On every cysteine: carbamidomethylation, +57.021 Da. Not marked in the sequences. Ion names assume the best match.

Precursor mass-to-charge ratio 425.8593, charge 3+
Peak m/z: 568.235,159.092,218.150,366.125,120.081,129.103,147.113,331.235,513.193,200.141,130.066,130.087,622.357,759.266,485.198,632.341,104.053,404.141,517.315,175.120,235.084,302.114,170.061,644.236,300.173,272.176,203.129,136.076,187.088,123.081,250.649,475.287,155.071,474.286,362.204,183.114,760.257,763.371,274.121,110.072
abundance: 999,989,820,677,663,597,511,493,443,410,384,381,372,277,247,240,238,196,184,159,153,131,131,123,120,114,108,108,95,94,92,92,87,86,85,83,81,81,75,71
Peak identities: 147.113 y(1), 218.150 y(2), 331.235 y(3), 517.315 y(4), 632.341 y(5), 366.125 b(3), 513.193 b(4), 644.236 b(5), 759.266 b(6), 129.103 y(1)-H2O, 130.087 y(1)-NH3, 200.141 y(2)-H2O, 250.649 y(4)-NH3^2+, 485.198 a(4), 235.084 int D[Dehydrated]H, 272.176 int WL-CO, 274.121 int DW-CO, 300.173 int WL, 302.114 int DW, 104.053 imm M, 110.072 imm H, 120.081 imm F, 159.092 imm W
Peptide: MD[Dehydrated]HFMDWLAK - 85%; else something else - 15%
Formula: C59H82N14O14S2 | Monoisotopic mass: 1274.5576 Da | Precursor error: -1.2 ppm | Intensity explained: 71% | Backbone bonds with an ion: 7 of 9 | Neutral mass: 1274.556 Da | Stretches of unproven order: M1-H3

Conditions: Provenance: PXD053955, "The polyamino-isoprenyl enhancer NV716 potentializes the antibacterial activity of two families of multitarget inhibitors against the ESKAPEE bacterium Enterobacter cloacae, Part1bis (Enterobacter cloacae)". Sampled organism(s): Enterobacter cloacae. Sample conditions: strain: ATCC 23355; material: cell lysate; extract: streptavidin enrichment of click-labelled proteins. Protease: trypsin. The spectra were recorded on Q Exactive Plus. Charge deconvolution was applied to those fragments whose charge was readable.